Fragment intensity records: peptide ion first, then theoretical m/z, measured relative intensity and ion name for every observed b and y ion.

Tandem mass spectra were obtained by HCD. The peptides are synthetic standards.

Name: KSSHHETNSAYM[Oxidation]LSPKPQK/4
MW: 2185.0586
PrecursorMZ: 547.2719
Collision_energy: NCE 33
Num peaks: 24
147.113 27 y1
289.146 10 b5++
299.190 14 y5++
342.706 15 y6++
353.667 17 b6++
372.224 94 y3
440.225 20 b4
463.867 13 b12+++
472.765 12 y8++
500.319 9 y4
504.728 23 b9++
530.572 14 b14+++
540.247 82 b10++
554.297 10 y9++
577.284 12 b5
582.954 12 y15+++
597.372 100 y5
621.779 84 b11++
637.972 8 b17+++
684.404 55 y6
686.662 22 y18+++
695.296 65 b12++
797.488 30 y7
805.398 10 y14++

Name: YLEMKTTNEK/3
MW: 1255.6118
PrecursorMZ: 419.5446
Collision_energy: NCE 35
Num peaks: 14
147.113 40 y1
276.155 21 y2
277.155 16 b2
360.698 17 y6++
390.198 31 y3
426.218 24 y7++
490.740 14 y8++
491.239 51 b8++
491.246 51 y4
547.282 7 y9++
592.294 100 y5
720.389 59 y6
851.429 36 y7
980.472 16 y8

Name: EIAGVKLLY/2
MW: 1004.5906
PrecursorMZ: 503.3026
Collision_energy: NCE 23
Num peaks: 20
182.081 100 y1
243.134 36 b2
295.165 14 y2
314.171 5 b3
318.210 1 y5++
356.224 2 b7++
371.193 2 b4
382.239 18 y7++
408.249 1 y3
412.766 2 b8++
438.781 2 y8++
470.261 4 b5
536.344 48 y4
598.356 1 b6
635.413 8 y5
692.434 37 y6
711.440 9 b7
763.471 100 y7
824.524 30 b8
876.555 1 y8

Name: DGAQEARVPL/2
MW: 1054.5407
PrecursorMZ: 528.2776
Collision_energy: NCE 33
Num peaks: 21
132.102 2 y1
173.056 30 b2
229.155 100 y2
244.093 13 b3
328.223 5 y3
342.706 1 y6++
364.670 11 b7++
372.151 5 b4
406.735 4 y7++
414.204 2 b8++
462.730 2 b9++
484.324 10 y4
501.194 2 b5
555.361 37 y5
572.231 1 b6
684.404 48 y6
728.332 17 b7
812.462 20 y7
827.401 18 b8
883.500 3 y8
940.521 3 y9

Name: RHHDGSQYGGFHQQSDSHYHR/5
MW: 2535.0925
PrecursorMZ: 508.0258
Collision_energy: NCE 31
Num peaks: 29
175.119 37 y1
216.117 10 b3++
273.630 73 b4++
294.167 54 b2
302.141 22 b5++
306.654 22 y4++
312.178 29 y2
345.657 20 b6++
350.170 100 y5++
409.686 35 b7++
431.226 16 b3
432.194 22 y10+++
460.538 12 b12+++
475.241 93 y3
491.218 19 b8++
519.231 39 y13+++
519.729 10 b9++
546.253 21 b4
548.239 43 b10++
573.585 40 y14+++
579.258 23 y9++
612.300 18 y4
621.774 13 b11++
647.787 22 y10++
690.307 25 b6
778.343 28 y13++
818.362 13 b14++
818.365 13 b7
859.875 17 y14++